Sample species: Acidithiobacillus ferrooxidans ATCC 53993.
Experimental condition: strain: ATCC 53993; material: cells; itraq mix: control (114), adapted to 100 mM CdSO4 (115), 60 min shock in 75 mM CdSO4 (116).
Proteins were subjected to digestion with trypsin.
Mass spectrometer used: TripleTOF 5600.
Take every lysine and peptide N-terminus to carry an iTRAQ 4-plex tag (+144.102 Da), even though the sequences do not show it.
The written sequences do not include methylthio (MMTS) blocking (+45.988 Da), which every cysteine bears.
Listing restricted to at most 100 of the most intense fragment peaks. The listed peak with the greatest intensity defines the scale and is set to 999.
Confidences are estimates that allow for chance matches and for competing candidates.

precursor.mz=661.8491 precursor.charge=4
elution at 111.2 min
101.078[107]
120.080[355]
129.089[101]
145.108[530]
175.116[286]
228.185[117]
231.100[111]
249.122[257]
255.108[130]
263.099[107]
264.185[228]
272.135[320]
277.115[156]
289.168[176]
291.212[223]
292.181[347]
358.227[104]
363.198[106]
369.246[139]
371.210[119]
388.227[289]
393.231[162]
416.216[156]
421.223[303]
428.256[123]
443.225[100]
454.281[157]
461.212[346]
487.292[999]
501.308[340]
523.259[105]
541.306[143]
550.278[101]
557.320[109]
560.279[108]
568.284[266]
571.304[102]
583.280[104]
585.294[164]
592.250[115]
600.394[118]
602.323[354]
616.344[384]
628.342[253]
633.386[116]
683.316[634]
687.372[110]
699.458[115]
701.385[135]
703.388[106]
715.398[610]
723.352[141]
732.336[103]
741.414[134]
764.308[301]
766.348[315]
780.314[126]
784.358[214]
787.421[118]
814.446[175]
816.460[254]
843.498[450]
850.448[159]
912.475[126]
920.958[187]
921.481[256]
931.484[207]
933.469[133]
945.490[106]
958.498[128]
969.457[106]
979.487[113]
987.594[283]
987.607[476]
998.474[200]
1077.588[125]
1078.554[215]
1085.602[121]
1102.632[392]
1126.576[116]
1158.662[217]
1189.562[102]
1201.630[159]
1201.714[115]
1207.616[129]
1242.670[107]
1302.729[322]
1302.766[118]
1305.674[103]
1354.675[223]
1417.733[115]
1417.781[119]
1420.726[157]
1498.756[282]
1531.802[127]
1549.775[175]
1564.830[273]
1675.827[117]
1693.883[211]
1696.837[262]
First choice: SKELTTEIDNNIEQISSYK
Conf.: 90%
Competing matches: -
PTMs: only the fixed ones
Molecular formula: C106[13C]9H190N27[15N]3O40
Calculated mass: 2643.3969 Da
Intensity explained: 14%
Cleavages seen: 8 of 18
Protein match: Keratin, type I cytoskeletal 10 (KRT10, P13645)
Location: 344-362
Organism: Homo sapiens
Measured neutral mass: 2643.367 Da
Identified fragments: intact tag (145.108) | y1 (291.212) | y5(2+) (371.210) | y2 (454.281) | y3 (541.306) | b3-17 (616.344) | y4 (628.342) | b3 (633.386) | b10-18(2+) (701.385) | y5 (741.414) | b7 (1077.588) | y9-18 (1207.616) | y12-18 (1549.775) | y13 (1696.837)